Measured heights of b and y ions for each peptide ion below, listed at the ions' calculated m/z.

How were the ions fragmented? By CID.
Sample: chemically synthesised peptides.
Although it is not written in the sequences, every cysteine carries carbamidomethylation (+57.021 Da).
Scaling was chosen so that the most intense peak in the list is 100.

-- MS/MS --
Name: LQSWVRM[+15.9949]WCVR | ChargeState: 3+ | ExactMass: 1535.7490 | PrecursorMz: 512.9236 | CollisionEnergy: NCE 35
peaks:
175.1190 <1> <y1+>
242.1499 <8> <b2+>
274.1874 <1> <y2+>
310.6523 <1> <y4++>
329.1819 <1> <b3+>
384.1700 <1> <y5++>
385.7190 <1> <b6++>
434.2180 <1> <y3+>
459.2367 <1> <b7++>
462.2206 <4> <y6++>
552.2764 <1> <b8++>
604.7944 <9> <y8++>
614.3297 <1> <b5+>
620.2973 <1> <y4+>
632.2917 <1> <b9++>
648.3104 <100> <y9++>
681.8259 <1> <b10++>
712.3397 <9> <y10++>
767.3327 <1> <y5+>
770.4308 <1> <b6+>
917.4662 <1> <b7+>
923.4338 <1> <y6+>
1263.5762 <1> <b9+>

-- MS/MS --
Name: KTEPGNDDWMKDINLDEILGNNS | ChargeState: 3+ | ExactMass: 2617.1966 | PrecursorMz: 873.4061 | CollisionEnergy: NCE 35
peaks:
257.1370 <1> <b5++>
314.1585 <1> <b6++>
334.1357 <1> <y3+>
359.1925 <2> <b3+>
391.1572 <4> <y4+>
429.1854 <18> <b8++>
456.2453 <1> <b4+>
504.2412 <10> <y5+>
513.2667 <1> <b5+>
522.2251 <1> <b9++>
587.7453 <1> <b10++>
617.3253 <4> <y6+>
627.3097 <2> <b6+>
651.7928 <3> <b11++>
709.3063 <5> <b12++>
742.3366 <6> <b7+>
746.3679 <5> <y7+>
765.8483 <14> <b13++>
788.3878 <21> <y14++>
822.8698 <10> <b14++>
857.3635 <4> <b8+>
861.3948 <11> <y8+>
879.4118 <6> <b15++>
881.4274 <1> <y15++>
936.9253 <16> <b16++>
974.4789 <3> <y9+>
996.4544 <1> <y17++>
1001.4465 <24> <b17++>
1043.4429 <3> <b9+>
1053.4758 <2> <y18++>
1057.9886 <77> <b18++>
1081.9866 <1> <y19++>
1088.5219 <6> <y10+>
1114.5306 <100> <b19++>
1130.5129 <8> <y20++>
1143.0414 <7> <b20++>
1174.4834 <4> <b10+>
1195.0343 <1> <y21++>
1200.0629 <29> <b21++>
1245.5581 <1> <y22++>
1302.5784 <2> <b11+>
1316.6328 <46> <y12+>
1417.6052 <1> <b12+>
1444.7278 <1> <y13+>
1530.6893 <1> <b13+>
1575.7683 <1> <y14+>
1644.7323 <1> <b14+>
1757.8163 <1> <b15+>

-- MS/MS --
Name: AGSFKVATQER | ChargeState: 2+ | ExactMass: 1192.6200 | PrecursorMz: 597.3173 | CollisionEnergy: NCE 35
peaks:
175.1190 <2> <y1+>
216.0979 <2> <b3+>
246.1343 <1> <b5++>
304.1616 <2> <y2+>
363.1663 <7> <b4+>
381.7109 <1> <b8++>
416.2378 <7> <y7++>
432.2201 <3> <y3+>
489.7720 <11> <y8++>
491.2613 <9> <b5+>
510.2614 <1> <b10++>
533.2678 <34> <y4+>
533.2880 <34> <y9++>
561.7988 <2> <y10++>
590.3297 <26> <b6+>
604.3049 <57> <y5+>
661.3668 <7> <b7+>
703.3734 <100> <y6+>
762.4145 <2> <b8+>
831.4683 <28> <y7+>
890.4730 <2> <b9+>
978.5367 <2> <y8+>
1019.5156 <5> <b10+>
1065.5687 <1> <y9+>

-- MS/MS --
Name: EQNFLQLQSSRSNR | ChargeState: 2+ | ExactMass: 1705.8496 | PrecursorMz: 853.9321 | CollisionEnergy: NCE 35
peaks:
258.1085 <1> <b2+>
289.1619 <1> <y2+>
372.1514 <2> <b3+>
376.1939 <5> <y3+>
474.2545 <3> <y8++>
519.2198 <2> <b4+>
532.2950 <1> <y4+>
538.2838 <21> <y9++>
619.3270 <39> <y5+>
632.3038 <2> <b5+>
666.3387 <3> <b11++>
668.3600 <4> <y11++>
706.3591 <4> <y6+>
725.3815 <9> <y12++>
760.3624 <2> <b6+>
789.4108 <100> <y13++>
834.4177 <3> <y7+>
873.4465 <1> <b7+>
947.5017 <3> <y8+>
1001.5051 <1> <b8+>
1075.5603 <2> <y9+>
1088.5371 <1> <b9+>
1175.5691 <1> <b10+>
1188.6444 <1> <y10+>
1331.6703 <5> <b11+>
1418.7023 <1> <b12+>
1449.7557 <1> <y12+>
1532.7452 <9> <b13+>

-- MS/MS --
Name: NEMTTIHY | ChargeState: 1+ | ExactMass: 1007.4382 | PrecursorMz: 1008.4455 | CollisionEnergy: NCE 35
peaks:
319.1401 <22> <y2+>
375.1333 <4> <b3+>
432.2242 <6> <y3+>
476.1810 <2> <b4+>
533.2719 <4> <y4+>
577.2286 <4> <b5+>
634.3195 <6> <y5+>
690.3127 <6> <b6+>
765.3600 <18> <y6+>
827.3716 <100> <b7+>
894.4026 <2> <y7+>

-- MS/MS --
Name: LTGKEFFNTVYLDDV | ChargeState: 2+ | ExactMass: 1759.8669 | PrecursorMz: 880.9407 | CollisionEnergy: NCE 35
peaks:
272.1605 <1> <b3+>
348.1401 <5> <y3+>
400.2554 <1> <b4+>
412.2211 <1> <b7++>
461.2242 <10> <y4+>
469.2425 <1> <b8++>
519.7664 <1> <b9++>
529.2980 <5> <b5+>
569.3006 <1> <b10++>
624.2875 <51> <y5+>
650.8323 <5> <b11++>
676.3665 <17> <b6+>
707.3743 <9> <b12++>
723.3560 <9> <y6+>
745.3641 <2> <y12++>
764.8878 <30> <b13++>
773.8748 <5> <y13++>
822.4012 <37> <b14++>
823.4349 <24> <b7+>
824.3987 <17> <y14++>
824.4036 <17> <y7+>
937.4778 <13> <b8+>
938.4465 <12> <y8+>
1038.5255 <15> <b9+>
1085.5150 <9> <y9+>
1137.5939 <100> <b10+>
1232.5834 <2> <y10+>
1300.6572 <35> <b11+>
1361.6260 <2> <y11+>
1413.7413 <15> <b12+>
1489.7209 <1> <y12+>
1528.7682 <2> <b13+>
1546.7424 <3> <y13+>
1643.7952 <1> <b14+>

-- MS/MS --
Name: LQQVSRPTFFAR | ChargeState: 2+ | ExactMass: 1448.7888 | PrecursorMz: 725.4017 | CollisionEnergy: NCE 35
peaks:
242.1499 <12> <b2+>
246.1561 <2> <y2+>
369.7003 <1> <y6++>
370.2085 <16> <b3+>
393.2245 <6> <y3+>
405.2350 <1> <b7++>
447.7509 <7> <y7++>
469.2769 <6> <b4+>
491.2669 <4> <y8++>
529.2931 <3> <b9++>
540.2929 <16> <y4+>
540.8011 <16> <y9++>
556.3090 <3> <b5+>
602.8273 <5> <b10++>
604.8304 <13> <y10++>
638.3458 <5> <b11++>
641.3406 <6> <y5+>
668.8597 <10> <y11++>
712.4100 <41> <b6+>
738.3933 <100> <y6+>
809.4628 <2> <b7+>
894.4944 <3> <y7+>
910.5105 <8> <b8+>
981.5265 <6> <y8+>
1057.5789 <14> <b9+>
1080.5948 <1> <y9+>
1204.6473 <16> <b10+>
1208.6534 <2> <y10+>
1275.6844 <53> <b11+>
1336.7120 <1> <y11+>

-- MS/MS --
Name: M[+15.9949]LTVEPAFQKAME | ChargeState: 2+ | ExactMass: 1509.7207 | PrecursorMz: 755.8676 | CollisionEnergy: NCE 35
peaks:
261.1267 <11> <b2+>
279.1009 <7> <y2+>
350.1380 <2> <y3+>
362.1744 <9> <b3+>
377.1836 <1> <y6++>
461.2286 <7> <y8++>
461.2428 <7> <b4+>
478.2330 <14> <y4+>
575.2841 <3> <y10++>
581.3022 <8> <b10++>
590.2854 <40> <b5+>
606.2916 <17> <y5+>
616.8208 <39> <b11++>
625.8079 <9> <y11++>
682.3411 <67> <b12++>
682.3500 <67> <y12++>
687.3382 <10> <b6+>
758.3753 <1> <b7+>
824.3971 <3> <y7+>
905.4437 <12> <b8+>
921.4499 <100> <y8+>
1033.5023 <17> <b9+>
1050.4924 <36> <y9+>
1149.5609 <16> <y10+>
1161.5973 <8> <b10+>
1232.6344 <21> <b11+>
1250.6085 <17> <y11+>
1363.6748 <3> <b12+>
1363.6926 <3> <y12+>